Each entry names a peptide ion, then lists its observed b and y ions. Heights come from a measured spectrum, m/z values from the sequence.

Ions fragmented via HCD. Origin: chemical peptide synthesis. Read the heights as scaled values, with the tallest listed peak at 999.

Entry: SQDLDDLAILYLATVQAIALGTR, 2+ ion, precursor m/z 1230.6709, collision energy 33
175.119;162 y1
216.098;110 b2
331.125;199 b3
333.188;236 y3
444.209;351 b4
446.272;163 y4
517.309;466 y5
559.236;223 b5
630.393;125 y6
701.430;140 y7
787.347;126 b7
829.489;371 y8
858.384;137 b8
928.557;227 y9
971.468;168 b9
1029.605;365 y10
1084.552;118 b10
1100.642;692 y11
1213.726;314 y12
1247.615;96 b11
1376.790;999 y13
1489.874;775 y14
1673.995;128 y16

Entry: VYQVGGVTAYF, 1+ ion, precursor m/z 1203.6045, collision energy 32
263.139;204 b2
329.150;136 y2
391.198;999 b3
490.266;144 b4
501.234;30 y4
547.287;63 b5
604.309;326 b6
703.377;142 b7
804.425;51 b8
813.414;16 y8
875.462;62 b9
1038.526;14 b10

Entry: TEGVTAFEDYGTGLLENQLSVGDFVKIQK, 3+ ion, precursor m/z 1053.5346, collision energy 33
147.113;59 y1
231.098;638 b2
275.171;154 y2
288.119;999 b3
387.187;156 b4
388.255;206 y3
467.771;16 y8^2
488.235;79 b5
516.350;323 y4
559.272;79 b6
615.419;82 y5
706.341;32 b7
762.487;168 y6
802.936;12 y14^2
835.383;18 b8
859.478;31 y15^2
877.514;41 y7
934.536;313 y8
944.531;28 y17^2
995.054;20 y18^2
1023.565;37 y19^2
1033.604;92 y9
1105.097;46 y20^2
1120.636;230 y10
1162.610;35 y21^2
1227.132;17 y22^2
1233.720;99 y11
1300.666;26 y23^2
1361.779;24 y12
1475.822;77 y13
1604.864;67 y14
1717.948;54 y15

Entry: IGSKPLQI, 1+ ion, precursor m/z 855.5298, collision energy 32
260.160;330 y2
386.240;260 b4
470.297;999 y4
596.377;170 b6
598.392;163 y5
724.435;241 b7
742.446;269 y7

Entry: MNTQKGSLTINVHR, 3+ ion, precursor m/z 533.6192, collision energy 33
156.593;17 y2^2
175.119;234 y1
206.127;23 y3^2
246.091;217 b2
263.148;73 y4^2
312.178;230 y2
319.690;103 y5^2
347.138;58 b3
370.214;80 y6^2
374.176;18 b7^2
411.246;237 y3
426.756;17 y7^2
430.718;9 b8^2
470.272;11 y8^2
475.197;35 b4
481.242;36 b9^2
498.783;32 y9^2
525.289;999 y4
537.784;4 b10^2
562.830;186 y10^2
594.806;8 b11^2
603.292;17 b5
626.860;41 y11^2
638.373;430 y5
660.313;21 b6
677.383;192 y12^2
712.869;4 b13^2
734.405;261 y13^2
739.421;317 y6
747.345;73 b7
852.505;47 y7
860.429;57 b8
939.537;54 y8
961.477;79 b9
996.559;176 y9
1074.561;7 b10
1124.653;59 y10
1188.604;9 b11
1252.712;6 y11
1287.673;3 b12

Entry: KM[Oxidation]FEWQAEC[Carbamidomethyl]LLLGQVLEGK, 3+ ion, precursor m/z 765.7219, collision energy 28
147.113;61 y1
204.134;159 y2
333.177;159 y3
433.697;24 b6^2
446.261;115 y4
469.215;57 b7^2
478.792;17 y9^2
533.737;53 b8^2
545.329;66 y5
552.249;64 b4
613.752;110 b9^2
670.294;129 b10^2
673.388;110 y6
726.836;119 b11^2
730.409;999 y7
738.328;78 b5
783.378;54 b12^2
843.493;607 y8
866.387;80 b6
937.424;71 b7
956.578;291 y9
1066.466;81 b8
1069.662;81 y10
1226.497;66 b9
1229.692;85 y11
1339.581;88 b10
1452.665;49 b11